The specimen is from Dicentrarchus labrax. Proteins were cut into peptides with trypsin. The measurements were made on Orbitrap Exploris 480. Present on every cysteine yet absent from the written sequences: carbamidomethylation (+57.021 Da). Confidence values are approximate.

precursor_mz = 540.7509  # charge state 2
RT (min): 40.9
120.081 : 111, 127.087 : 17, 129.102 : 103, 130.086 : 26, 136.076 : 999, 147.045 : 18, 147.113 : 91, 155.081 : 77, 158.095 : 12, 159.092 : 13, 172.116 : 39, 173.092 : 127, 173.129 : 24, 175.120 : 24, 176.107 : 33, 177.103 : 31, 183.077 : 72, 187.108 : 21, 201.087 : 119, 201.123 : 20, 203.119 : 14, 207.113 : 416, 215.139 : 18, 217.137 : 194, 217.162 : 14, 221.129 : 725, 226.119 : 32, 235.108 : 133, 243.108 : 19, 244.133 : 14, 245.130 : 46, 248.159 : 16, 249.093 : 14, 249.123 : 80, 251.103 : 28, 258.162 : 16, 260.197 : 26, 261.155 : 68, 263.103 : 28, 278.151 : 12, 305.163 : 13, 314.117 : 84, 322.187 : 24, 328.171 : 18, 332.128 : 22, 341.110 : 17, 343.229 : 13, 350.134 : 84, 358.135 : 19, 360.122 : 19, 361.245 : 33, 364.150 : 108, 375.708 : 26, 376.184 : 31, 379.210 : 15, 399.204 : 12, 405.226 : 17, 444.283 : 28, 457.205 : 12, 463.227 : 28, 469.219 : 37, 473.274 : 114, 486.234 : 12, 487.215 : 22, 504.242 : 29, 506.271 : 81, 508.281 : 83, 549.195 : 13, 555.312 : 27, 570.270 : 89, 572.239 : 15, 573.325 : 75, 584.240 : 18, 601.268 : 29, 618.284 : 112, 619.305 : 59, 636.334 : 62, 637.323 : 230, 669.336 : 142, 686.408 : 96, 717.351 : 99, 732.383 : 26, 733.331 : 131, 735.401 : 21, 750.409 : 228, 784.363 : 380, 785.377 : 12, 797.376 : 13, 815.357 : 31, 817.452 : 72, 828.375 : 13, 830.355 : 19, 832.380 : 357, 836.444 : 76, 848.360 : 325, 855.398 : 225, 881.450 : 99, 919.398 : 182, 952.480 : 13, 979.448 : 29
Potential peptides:
* TFDVNQDNK, probability 99%
Calculated monoisotopic mass: 1079.4884 Da | Backbone bonds with an ion: 8 of 8 | Source protein: Alpha-2-macroglobulin (LOC127362165, A0A8P4G730) | Protein positions: 1279-1287 | Species: Dicentrarchus labrax | Peptide ends: one end was not made by the enzyme | Residues whose order the peaks leave open: none
Peak identities: 147.113 = y1, 261.155 = y2, 376.184 = y3, 504.242 = y4, 618.284 = y5, 717.351 = y6, 832.380 = y7, 979.448 = y8, 249.123 = b2, 364.150 = b3, 129.102 = y1-H2O, 130.086 = y1-NH3, 486.234 = y4-H2O, 487.215 = y4-NH3, 815.357 = y7-NH3, 221.129 = a2, 358.135 = int NQD, 457.205 = int DVNQ, 120.081 = F immonium